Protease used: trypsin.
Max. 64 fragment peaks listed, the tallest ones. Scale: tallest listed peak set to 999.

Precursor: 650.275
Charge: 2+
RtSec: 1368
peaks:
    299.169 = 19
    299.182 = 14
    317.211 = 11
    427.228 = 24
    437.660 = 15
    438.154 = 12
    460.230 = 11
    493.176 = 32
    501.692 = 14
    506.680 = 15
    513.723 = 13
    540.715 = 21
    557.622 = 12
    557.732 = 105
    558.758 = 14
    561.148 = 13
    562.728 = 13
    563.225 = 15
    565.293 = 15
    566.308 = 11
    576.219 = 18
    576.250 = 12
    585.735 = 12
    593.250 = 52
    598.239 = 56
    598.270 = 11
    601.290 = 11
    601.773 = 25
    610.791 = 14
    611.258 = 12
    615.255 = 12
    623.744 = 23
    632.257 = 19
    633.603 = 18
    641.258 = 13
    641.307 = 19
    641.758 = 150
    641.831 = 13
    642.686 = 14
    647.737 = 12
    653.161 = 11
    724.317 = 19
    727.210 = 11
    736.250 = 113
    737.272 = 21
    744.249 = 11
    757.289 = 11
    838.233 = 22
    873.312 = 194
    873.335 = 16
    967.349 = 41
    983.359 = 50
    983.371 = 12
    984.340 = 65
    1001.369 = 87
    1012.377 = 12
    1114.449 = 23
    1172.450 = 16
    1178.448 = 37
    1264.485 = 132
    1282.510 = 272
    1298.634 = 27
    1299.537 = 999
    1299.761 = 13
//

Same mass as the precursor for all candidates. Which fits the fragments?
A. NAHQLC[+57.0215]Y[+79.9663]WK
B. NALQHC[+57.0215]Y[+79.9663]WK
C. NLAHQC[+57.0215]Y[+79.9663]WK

Chosen: B (NALQHC[+57.0215]Y[+79.9663]WK).

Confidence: confident
What each peak is:
576.22: y(3)
736.25: y(4)
873.31: y(5)
1001.37: y(6)
1114.45: y(7)
557.73: y(7)(2+)
593.25: y(8)(2+)
299.17: b(3)
427.23: b(4)
724.32: b(6)
967.35: b(7)
984.34: y(6)-NH3
601.29: prec-H3PO4(2+)
641.26: prec-H2O(2+)
641.76: prec-NH3(2+)
1299.54: prec